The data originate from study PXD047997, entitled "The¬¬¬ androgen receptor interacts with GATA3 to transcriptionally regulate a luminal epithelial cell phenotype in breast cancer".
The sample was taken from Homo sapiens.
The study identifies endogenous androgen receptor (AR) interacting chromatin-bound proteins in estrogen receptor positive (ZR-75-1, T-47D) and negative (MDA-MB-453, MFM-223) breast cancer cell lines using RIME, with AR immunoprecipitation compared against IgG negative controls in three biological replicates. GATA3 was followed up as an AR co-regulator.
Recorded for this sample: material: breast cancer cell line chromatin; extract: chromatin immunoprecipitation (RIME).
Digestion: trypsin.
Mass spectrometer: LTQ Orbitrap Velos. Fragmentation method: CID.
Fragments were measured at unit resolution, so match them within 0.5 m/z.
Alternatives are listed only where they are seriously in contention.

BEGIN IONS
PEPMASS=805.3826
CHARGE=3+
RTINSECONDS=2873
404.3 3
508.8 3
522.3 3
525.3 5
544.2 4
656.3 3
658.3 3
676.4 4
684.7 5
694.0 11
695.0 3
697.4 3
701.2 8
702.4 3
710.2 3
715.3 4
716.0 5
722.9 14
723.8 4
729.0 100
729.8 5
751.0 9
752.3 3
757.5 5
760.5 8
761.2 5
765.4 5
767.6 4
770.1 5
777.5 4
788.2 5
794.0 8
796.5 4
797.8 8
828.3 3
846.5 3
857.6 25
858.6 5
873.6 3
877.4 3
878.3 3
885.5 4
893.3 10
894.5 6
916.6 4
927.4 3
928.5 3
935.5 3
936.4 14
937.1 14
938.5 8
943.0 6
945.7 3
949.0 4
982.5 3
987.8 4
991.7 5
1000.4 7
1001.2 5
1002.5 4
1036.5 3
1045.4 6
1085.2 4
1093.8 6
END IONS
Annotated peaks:
y7: 760.5
y13²⁺: 694.0
y14²⁺: 751.0
y16²⁺: 857.6
y17²⁺: 893.3
y18²⁺: 936.4
y21³⁺: 729.0
b7: 701.2
y21-H2O³⁺: 722.9
b7 M+1: 702.4
Leading candidate: DDPSQSANVLGEAQ[Deamidated]KLN[Deamidated]DSQAPK, 50%; DDPSQSAN[Deamidated]VLGEAQKLN[Deamidated]DSQAPK, 30%; something unlisted, 20%
The doubt is over which residue is modified.